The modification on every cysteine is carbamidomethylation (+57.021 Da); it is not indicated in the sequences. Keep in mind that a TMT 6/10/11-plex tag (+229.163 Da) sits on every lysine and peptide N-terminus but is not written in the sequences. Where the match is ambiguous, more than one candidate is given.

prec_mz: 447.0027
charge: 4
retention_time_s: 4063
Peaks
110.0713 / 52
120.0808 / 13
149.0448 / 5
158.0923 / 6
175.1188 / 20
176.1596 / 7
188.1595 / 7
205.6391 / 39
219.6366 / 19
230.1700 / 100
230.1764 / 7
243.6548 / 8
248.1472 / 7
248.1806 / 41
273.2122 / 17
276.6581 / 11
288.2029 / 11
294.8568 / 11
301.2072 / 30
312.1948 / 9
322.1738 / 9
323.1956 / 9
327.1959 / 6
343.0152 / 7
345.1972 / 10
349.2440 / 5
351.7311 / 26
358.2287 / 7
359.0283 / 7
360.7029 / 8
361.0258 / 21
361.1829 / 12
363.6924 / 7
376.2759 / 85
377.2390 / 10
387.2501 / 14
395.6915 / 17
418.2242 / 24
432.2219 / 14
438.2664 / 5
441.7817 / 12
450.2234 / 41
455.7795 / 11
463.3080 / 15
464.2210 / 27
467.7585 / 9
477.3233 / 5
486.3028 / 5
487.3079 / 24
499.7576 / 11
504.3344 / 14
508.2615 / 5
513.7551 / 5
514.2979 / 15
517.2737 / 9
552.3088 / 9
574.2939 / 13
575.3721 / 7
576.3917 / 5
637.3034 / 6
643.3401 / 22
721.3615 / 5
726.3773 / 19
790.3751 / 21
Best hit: FHEM(+15.99)HVALAQK (very high, 99%)
Modified residues: oxidation on M4; Formula: C75[13C]8H131N19[15N]2O20S; Monoisotopic mass: 1783.9809 Da; Intensity explained: 43%; Bond coverage: 9 of 10; Stretches of unproven order: A7-L8
Explained peaks:
230.17,intact tag
376.28,y1
110.07,imm(H)
464.22,b5²⁺
487.31,y2-NH3
643.34,b3
790.38,b4
726.38,b4-CH4SO
395.69,b4²⁺
514.30,b2
504.33,y2
120.08,imm(F)
377.24,b1
322.17,b3²⁺
575.37,y3
486.30,a2
513.76,b6²⁺
349.24,a1

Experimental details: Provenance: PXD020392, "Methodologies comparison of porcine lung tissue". Derived from Sus scrofa domesticus. Sample conditions: material: lung tissue; tmt mix: control and hydrogen sulfide inhalation lung samples; fraction: fraction 4. Digestion of the proteins employed trypsin. MS instrument: Orbitrap Fusion Lumos | fragmentation: HCD.